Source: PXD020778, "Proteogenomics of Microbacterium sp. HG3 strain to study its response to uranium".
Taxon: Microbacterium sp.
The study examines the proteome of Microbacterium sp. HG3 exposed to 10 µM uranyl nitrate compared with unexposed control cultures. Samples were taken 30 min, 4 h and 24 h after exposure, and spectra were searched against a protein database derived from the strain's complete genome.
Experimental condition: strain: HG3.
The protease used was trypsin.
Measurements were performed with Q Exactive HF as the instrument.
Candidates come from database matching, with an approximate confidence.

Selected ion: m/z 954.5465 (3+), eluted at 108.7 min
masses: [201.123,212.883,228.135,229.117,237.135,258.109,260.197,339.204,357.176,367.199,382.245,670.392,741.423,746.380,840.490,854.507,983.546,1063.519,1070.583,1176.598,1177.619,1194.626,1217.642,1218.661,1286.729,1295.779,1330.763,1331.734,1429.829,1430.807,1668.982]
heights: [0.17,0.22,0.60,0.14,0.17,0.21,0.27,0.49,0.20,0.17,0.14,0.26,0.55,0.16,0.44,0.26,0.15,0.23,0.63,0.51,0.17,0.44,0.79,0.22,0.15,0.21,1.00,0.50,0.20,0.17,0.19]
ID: RVLSVIGDKEVVHVLFSEIAPLVADR
How sure: fairly confident, 90%
Alternative assignments: none
Mods: none
Molecular formula: C130H217N35O37
Theoretical neutral mass: 2860.6175 Da
Precursor mass error: +0.1 ppm
Intensity explained: 51%
Bond coverage: 11 of 25
Protein: Large ribosomal subunit protein bL17 (rplQ, A0A4Y4B5E9)
Position in protein: 65-90
Order not fixed by the main ion series: R1-D8, K9-V12, P21-A24, D25-R26
Annotated peaks:
201.123: internal-LS
229.117: internal-EV
237.135: internal-VH
670.392: y6
741.423: y7
840.490: b8
854.507: y8
983.546: y9
1070.583: y10
1217.642: y11
1286.729: b24^2
1295.779: b12
1330.763: y12
1429.829: y13